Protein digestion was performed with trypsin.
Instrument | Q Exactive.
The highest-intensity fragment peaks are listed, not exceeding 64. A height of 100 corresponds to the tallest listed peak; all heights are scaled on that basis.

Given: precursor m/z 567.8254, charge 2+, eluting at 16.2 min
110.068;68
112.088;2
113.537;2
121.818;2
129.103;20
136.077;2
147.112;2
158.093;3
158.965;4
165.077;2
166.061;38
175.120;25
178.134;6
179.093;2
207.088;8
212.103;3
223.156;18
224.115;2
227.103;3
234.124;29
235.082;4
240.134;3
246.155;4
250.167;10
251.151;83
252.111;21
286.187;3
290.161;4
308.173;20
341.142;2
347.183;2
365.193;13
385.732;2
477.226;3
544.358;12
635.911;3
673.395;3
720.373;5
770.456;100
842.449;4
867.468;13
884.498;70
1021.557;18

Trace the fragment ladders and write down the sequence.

The precursor sits at m/z 567.8254 with charge 2+, so the neutral mass is 1133.636 Da.

y series, C-terminal end first, starting from the mass of water plus a proton (19.018):
y1 175.120: +156.102 = R
y 544.358: +369.238 = a gap (residues unknown)
y 673.395: +129.037 = E
y 770.456: +97.061 = P
y 884.498: +114.042 = N
y 1021.557: +137.059 = H
From the end of the y ladder to the whole peptide (MH+): 113.09 = L/I

b ladder, starting at 1.007 for a proton, read from the N-terminus:
b2 251.151: +250.144 = a gap, perhaps H + L/I
b3 365.193: +114.042 = N

These singly charged ions give only part of the sequence: LHNPE<369.238>R. L stands for leucine or isoleucine, which have the same mass.

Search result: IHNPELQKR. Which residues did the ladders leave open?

- LQK: calculated 369.238, observed 369.238
Total: 1133.631 Da calculated, 1133.636 Da from the precursor.

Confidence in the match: almost certain, 99%
Assignments:
770.456,y6
251.151,b2
884.498,y7
175.120,y1
252.111,internal-HN
223.156,a2
1021.557,y8
867.468,y7-NH3
365.193,b3
544.358,y4
286.187,y2-NH3
673.395,y5
212.103,internal-NP
227.103,internal-PE
158.093,y1-NH3
224.115,internal-HN-CO
385.732,y6++
112.088,Imm-R-NH3
347.183,b3-H2O